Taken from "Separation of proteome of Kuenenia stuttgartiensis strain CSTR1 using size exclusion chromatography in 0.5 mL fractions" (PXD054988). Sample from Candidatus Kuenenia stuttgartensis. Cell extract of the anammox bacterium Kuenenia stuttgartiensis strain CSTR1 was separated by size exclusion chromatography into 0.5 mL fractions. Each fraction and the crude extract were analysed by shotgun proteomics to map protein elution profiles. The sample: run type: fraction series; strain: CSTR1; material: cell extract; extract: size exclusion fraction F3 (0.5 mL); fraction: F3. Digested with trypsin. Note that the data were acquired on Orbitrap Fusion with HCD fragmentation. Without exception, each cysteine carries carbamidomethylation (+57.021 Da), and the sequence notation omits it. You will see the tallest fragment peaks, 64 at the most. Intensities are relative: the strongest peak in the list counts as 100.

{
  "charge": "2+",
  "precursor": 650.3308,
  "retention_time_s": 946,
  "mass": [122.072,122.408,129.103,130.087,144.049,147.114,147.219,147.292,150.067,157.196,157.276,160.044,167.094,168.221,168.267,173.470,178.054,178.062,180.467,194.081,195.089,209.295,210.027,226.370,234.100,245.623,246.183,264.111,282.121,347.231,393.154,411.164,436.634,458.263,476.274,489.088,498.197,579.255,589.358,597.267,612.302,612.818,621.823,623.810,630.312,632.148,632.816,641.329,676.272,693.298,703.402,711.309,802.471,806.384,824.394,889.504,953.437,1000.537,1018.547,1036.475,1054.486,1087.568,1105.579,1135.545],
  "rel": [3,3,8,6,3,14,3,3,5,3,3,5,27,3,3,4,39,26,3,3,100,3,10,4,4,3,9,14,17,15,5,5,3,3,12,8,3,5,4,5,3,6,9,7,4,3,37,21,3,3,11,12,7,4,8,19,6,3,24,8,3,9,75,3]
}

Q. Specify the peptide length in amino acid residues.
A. The peptide has 12 residues.

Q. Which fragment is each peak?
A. 147.114 (y1 +K), 246.183 (y2 +V), 347.231 (y3 +T), 476.274 (y4 +E), 589.358 (y5 +I), 703.402 (y6 +N), 802.471 (y7 +V), 889.504 (y8 +S), 1018.547 (y9 +E), 1105.579 (y10 +S), 621.823 (y11++ +H), 195.089 (b2 +GH), 282.121 (b3 +S), 411.164 (b4 +E), 498.197 (b5 +S), 597.267 (b6 +V), 711.309 (b7 +N), 824.394 (b8 +I), 953.437 (b9 +E), 1054.486 (b10 +T), 129.103 (y1-H2O), 130.087 (y1-NH3), 458.263 (y4-H2O), 1000.537 (y9-H2O), 1087.568 (y10-H2O), 612.818 (y11-H2O++), 264.111 (b3-H2O), 393.154 (b4-H2O), 579.255 (b6-H2O), 693.298 (b7-H2O), 806.384 (b8-H2O), 1036.475 (b10-H2O), 1135.545 (b11-H2O), 167.094 (a2), 641.329 (parent-H2O++)

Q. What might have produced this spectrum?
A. GHSESVNIETVK - 0.99